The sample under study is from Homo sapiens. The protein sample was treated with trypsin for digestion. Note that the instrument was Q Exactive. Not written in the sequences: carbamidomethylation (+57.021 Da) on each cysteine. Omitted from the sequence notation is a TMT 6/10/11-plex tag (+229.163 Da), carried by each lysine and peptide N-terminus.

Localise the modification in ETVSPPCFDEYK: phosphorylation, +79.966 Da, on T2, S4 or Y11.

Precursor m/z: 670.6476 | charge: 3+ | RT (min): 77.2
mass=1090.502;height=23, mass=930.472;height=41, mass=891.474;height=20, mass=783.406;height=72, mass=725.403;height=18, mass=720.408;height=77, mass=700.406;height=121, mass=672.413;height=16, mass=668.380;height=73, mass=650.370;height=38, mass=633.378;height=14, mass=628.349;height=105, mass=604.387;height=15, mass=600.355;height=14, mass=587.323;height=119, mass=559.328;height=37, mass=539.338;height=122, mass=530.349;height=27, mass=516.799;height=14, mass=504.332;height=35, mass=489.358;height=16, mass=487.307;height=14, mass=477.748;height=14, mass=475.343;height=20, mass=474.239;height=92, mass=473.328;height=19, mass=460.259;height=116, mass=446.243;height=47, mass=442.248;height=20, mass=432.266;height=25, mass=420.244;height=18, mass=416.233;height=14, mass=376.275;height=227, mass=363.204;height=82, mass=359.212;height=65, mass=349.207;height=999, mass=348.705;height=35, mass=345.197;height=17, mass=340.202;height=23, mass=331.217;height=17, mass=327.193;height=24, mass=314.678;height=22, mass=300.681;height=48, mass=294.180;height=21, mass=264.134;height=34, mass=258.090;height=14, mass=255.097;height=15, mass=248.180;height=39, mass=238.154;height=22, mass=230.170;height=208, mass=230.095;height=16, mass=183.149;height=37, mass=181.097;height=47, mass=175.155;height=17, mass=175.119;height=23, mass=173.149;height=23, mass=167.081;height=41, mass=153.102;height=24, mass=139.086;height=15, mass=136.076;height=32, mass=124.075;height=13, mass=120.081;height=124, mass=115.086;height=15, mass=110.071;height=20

The location is S4: ETVS(ph)PPCFDEYK. Agreement with b2+ at 460.259 and b3+ at 559.328 is found for S4 but not for T2. Checked against y2+ at 539.338, y3+ at 668.380 and y4+ at 783.406: S4 fits, no fit for Y11.

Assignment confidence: 0.99
Fragment assignments: imm F = 120.08; imm Y = 136.08; whole tag = 230.17; a1+ = 331.22; b1+ = 359.21; y1+ = 376.28; a2+ = 432.27; b2-H2O+ = 442.25; b2+ = 460.26; y2+ = 539.34; b3+ = 559.33; b4-H3PO4+ = 628.35; y3-H2O+ = 650.37; y3+ = 668.38; b5-H3PO4+ = 725.40; y4+ = 783.41; y5+ = 930.47; y6+ = 1090.50